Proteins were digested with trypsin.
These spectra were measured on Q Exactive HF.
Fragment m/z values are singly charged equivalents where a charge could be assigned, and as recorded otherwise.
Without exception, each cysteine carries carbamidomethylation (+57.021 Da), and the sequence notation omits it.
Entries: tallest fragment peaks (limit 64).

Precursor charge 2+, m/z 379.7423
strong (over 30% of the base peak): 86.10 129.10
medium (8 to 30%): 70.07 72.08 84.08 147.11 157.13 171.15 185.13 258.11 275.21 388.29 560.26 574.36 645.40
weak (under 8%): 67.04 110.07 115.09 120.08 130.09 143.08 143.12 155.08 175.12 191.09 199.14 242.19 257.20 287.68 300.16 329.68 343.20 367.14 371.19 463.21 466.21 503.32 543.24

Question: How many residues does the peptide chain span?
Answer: The peptide has 7 residues.

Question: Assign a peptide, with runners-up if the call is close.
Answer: LAADLKK - very strong, 99%

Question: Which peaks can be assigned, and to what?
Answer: {"y1": 147.11, "y2": 275.21, "y3": 388.29, "y4": 503.32, "y5": 574.36, "y5^2": 287.68, "y6": 645.40, "b2": 185.13, "b4": 371.19, "y1-H2O": 129.10, "y1-NH3": 130.09, "y2-H2O": 257.20, "a2": 157.13, "a4": 343.20, "internal AA-CO": 115.09, "internal AA": 143.08, "internal LK": 242.19, "internal AAD": 258.11, "internal ADL": 300.16, "K-NH3 immonium": 84.08, "L/I immonium": 86.10}

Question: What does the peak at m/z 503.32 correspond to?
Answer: That peak, m/z 503.32, is y4: the last 4 residues (DLKK), charge 1+.

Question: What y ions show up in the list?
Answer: y1, y2, y3, y4, y5 and y6.

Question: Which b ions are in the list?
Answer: b2 and b4.